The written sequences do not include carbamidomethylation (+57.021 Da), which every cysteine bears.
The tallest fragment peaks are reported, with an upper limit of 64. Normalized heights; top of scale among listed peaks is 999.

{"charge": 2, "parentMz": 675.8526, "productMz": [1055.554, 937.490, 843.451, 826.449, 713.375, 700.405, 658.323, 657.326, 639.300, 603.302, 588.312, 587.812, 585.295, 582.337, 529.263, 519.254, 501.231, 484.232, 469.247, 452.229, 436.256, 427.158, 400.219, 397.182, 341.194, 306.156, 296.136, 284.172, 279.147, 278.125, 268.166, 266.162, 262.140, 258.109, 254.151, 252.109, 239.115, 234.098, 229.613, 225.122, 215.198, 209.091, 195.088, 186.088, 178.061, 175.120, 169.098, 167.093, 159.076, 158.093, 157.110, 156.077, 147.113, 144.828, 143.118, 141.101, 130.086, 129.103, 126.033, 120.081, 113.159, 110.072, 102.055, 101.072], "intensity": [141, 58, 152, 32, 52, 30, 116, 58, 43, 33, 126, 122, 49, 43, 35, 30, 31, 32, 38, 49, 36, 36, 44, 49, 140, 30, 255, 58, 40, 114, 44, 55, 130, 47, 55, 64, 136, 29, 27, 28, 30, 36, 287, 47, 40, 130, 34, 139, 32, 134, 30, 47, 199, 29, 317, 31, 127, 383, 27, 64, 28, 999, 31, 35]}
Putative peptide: TGHTQLMLQGHK
Confidence: very strong, 99%
Other candidates: n/a
Mods: none; Formula: C57H95N19O17S; Calculated monoisotopic mass: 1349.6874 Da; Mass error: +2.4 ppm; Protein match: Transcriptional repressor rco-1 (rco-1, P78706); Neutral mass: 1349.691 Da; Residues the ladder does not order: T1-G2
What each peak is: Imm-Q = 101.072; Imm-H = 110.072; y1-H2O = 129.103; y1-NH3 = 130.086; y1 = 147.113; internal QG-CO = 158.093; b2 = 159.076; internal GH-CO = 167.093; internal QG = 186.088; internal GH = 195.088; internal HT = 239.115; y2-H2O = 266.162; b3-H2O = 278.125; y2 = 284.172; b3 = 296.136; y3 = 341.194; b4 = 397.182; y4-NH3 = 452.229; y4 = 469.247; y5 = 582.337; y10-H2O 2+ = 587.812; y10-NH3 2+ = 588.312; y6 = 713.375; y7 = 826.449; y8-NH3 = 937.490; y9 = 1055.554

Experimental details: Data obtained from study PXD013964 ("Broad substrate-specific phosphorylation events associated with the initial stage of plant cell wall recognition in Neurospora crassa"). The sample originates from Neurospora crassa. The sample: strain: FGSC 2489; genotype: wild type; medium: Vogel's salts, pre-grown on 2% sucrose; treatment: D-xylose; dose: 2 mM; time: 2 minute. Digest: trypsin. Data acquired on Q Exactive.